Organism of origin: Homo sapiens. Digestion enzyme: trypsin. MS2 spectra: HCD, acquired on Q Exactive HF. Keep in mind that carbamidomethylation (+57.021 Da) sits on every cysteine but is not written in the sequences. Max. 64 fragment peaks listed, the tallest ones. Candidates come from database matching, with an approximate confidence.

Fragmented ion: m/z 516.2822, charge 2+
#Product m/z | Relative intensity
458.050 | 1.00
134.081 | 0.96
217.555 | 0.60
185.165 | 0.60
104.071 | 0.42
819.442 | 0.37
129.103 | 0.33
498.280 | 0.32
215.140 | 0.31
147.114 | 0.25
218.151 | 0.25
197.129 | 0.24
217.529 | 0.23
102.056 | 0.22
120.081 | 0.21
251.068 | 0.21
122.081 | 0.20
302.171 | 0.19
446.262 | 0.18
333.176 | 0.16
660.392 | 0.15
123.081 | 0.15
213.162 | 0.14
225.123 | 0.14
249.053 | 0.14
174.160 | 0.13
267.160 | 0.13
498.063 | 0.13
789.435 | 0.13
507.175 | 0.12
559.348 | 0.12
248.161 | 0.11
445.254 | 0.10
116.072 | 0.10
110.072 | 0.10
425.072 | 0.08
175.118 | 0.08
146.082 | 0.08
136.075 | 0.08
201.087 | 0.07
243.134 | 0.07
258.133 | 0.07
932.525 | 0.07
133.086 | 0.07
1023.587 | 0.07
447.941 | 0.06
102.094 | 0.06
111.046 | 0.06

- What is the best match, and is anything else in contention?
  ELETLLDAK 0.99

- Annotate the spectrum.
  129.103  y1-H2O
215.140  a2
147.114  y1
218.151  y2
102.056  a1
446.262  y4
333.176  y3
660.392  y6
225.123  b2-H2O
789.435  y7
559.348  y5
243.134  b2

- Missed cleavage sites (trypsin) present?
  Zero.

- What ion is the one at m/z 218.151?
  Ion: y2. m/z: 218.151. Corresponds to the last 2 residues (AK), charge 1+.

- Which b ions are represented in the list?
  b2.

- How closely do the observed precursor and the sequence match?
  Calc. m/z 516.2846, error -4.6 ppm.